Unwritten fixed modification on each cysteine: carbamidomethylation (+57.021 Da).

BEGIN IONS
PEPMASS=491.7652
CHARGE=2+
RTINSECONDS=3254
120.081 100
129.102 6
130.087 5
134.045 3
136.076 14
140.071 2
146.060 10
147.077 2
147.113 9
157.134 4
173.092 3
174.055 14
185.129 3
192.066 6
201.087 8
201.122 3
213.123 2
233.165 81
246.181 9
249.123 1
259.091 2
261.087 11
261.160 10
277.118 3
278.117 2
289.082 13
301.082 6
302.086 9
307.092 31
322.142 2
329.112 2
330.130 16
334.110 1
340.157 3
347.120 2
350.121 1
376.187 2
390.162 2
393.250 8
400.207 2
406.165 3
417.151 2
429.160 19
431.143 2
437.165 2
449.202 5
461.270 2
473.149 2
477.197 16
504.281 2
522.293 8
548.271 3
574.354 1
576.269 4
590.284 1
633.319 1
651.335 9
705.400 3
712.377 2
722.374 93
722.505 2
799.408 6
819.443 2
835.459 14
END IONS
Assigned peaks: 147.11 -> y1 +K; 246.18 -> y2 +V; 393.25 -> y3 +F; 522.29 -> y4 +E; 651.34 -> y5 +E; 722.37 -> y6 +A; 835.46 -> y7 +I; 261.16 -> b2 +FI; 590.28 -> b5 +AEE; 129.10 -> y1-H2O; 130.09 -> y1-NH3; 504.28 -> y4-H2O; 233.17 -> a2; 157.13 -> int IA-CO; 173.09 -> int AE-CO; 185.13 -> int IA; 201.09 -> int AE; 249.12 -> int EF-CO; 259.09 -> int EE; 277.12 -> int EF; 330.13 -> int AEE; 376.19 -> int EFV; 406.17 -> int EEF; 477.20 -> int AEEF; 120.08 -> immonium F
Assignment: FIAEEFVK
Est. probability: 99%
Modified residues: none; Molecular formula: C48H71N9O13; Error: -1.3 ppm; Backbone bonds with an ion: 7 of 7; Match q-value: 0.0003; Taxon: Aspergillus oryzae; Neutral mass: 981.516 Da; Order not shown by the fragments: none

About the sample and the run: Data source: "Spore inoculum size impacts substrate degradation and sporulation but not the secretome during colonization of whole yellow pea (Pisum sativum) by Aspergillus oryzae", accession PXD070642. Species listed for the study: Lathyrus oleraceus and Aspergillus oryzae RIB40. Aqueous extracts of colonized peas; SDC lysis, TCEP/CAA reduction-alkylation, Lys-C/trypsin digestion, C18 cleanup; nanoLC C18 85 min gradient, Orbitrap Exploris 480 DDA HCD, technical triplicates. Sample details: material: aqueous extract of colonized pea; time: 7 days; medium: whole yellow pea (solid-state fermentation). Enzyme used for proteolysis: trypsin. Tandem mass spectra were obtained on Orbitrap Exploris 480.